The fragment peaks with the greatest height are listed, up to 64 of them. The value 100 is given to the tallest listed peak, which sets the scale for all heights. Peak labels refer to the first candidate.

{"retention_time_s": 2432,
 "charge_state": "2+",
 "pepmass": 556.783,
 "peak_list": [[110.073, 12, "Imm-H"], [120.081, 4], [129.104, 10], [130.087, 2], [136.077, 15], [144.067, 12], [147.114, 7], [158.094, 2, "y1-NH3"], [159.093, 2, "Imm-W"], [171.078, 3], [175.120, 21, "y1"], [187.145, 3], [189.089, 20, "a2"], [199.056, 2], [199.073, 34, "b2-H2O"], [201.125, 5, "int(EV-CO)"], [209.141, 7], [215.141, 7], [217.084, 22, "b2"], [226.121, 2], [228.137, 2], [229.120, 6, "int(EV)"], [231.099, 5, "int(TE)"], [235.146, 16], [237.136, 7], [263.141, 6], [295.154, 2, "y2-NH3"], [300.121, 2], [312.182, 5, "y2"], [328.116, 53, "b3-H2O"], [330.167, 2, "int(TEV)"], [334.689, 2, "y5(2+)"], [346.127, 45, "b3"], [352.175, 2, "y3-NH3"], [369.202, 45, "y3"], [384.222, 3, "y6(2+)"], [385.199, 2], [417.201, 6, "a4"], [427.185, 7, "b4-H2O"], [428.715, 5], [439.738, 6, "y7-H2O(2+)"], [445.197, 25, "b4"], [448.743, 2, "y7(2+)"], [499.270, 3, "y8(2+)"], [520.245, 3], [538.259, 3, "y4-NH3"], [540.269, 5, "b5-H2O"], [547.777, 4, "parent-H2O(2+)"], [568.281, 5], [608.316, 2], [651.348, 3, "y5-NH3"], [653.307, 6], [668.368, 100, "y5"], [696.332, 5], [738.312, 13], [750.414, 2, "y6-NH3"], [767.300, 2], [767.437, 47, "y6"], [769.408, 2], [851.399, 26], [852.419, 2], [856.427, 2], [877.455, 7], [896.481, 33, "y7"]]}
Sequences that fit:
* DTEVLWGHR | 99%
Elemental formula: C49H73N15O15
Bonds covered: 7 of 8

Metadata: Sample organism: Homo sapiens. The technique used to fragment the peptides was HCD.